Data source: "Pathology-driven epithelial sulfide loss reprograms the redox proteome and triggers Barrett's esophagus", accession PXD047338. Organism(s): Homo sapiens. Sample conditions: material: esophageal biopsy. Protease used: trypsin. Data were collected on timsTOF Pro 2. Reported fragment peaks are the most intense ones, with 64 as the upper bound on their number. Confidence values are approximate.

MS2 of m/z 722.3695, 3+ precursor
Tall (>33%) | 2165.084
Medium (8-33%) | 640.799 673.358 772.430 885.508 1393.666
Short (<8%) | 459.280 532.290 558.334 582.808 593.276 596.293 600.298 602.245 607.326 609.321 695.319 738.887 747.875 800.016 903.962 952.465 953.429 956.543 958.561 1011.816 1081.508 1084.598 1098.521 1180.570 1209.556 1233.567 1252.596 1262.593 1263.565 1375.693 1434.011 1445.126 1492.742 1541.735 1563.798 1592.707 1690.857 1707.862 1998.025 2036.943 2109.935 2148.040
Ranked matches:
  KAM[+15.9949]KGFGTDEQAIVDVVANR [90%]
PTMs: oxidation on M3
Molecular formula: C92H153N27O31S
Monoisotopic mass: 2164.0947 Da
Error: -3.7 ppm
Share of listed intensity explained: 79%
Cleavages seen: 9 of 19
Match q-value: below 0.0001
Protein: Annexin A7 (ANXA7, P20073)
Position in protein: 196-215
Precursor neutral mass: 2164.087 Da
Fragment annotation:
532.290: b5+
558.334: y5+
607.326: y11++
640.799: b12++
673.358: y6+
772.430: y7+
885.508: y8+
952.465: b9+
956.543: y9+
1081.508: b10+
1084.598: y10+
1209.556: b11+
1262.593: b12-H2O+
1263.565: b12-NH3+
1375.693: b13-H2O+
1393.666: b13+
1492.742: b14+
1690.857: y16+
2165.084: parent+